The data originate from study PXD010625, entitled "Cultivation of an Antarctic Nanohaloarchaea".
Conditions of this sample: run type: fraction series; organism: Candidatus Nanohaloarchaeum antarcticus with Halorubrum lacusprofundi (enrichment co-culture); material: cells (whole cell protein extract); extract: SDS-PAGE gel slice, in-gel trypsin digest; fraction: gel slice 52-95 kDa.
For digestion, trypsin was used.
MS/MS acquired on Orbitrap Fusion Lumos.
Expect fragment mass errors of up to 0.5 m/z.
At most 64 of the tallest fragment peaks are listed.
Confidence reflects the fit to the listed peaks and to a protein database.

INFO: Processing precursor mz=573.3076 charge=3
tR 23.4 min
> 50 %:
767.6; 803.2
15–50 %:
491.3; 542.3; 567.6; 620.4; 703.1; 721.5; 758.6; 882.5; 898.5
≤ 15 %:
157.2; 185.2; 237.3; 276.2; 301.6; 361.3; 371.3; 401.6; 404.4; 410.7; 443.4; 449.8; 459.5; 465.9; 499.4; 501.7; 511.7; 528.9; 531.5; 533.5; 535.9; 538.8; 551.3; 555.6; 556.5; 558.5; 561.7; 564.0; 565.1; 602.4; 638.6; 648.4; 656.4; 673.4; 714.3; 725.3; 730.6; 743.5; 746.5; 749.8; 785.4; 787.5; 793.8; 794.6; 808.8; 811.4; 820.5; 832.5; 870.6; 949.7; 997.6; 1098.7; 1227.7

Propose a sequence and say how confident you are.
* LAEERGIEVTESKTR: 99%

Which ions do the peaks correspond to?
276.2: y2+
404.4: y3+
491.3: y4+
620.4: y5+
721.5: y6+
361.3: y6++
820.5: y7+
410.7: y7++
949.7: y8+
638.6: y11++
703.1: y12++
767.6: y13++
803.2: y14++
535.9: y14+++
185.2: b2+
656.4: b6+
898.5: b8+
449.8: b8++
997.6: b9+
499.4: b9++
1098.7: b10+
1227.7: b11+
602.4: y5-H2O+
758.6: y13-H2O++
567.6: p-H2O+++

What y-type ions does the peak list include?
y2, y3, y4, y5, y6, y7, y8, y11, y12, y13 and y14.

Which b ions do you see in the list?
b2, b6, b8, b9, b10 and b11.

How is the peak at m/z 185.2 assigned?
The annotation at m/z 185.2 is b2+, which stands for the first 2 residues (LA), charge 1+.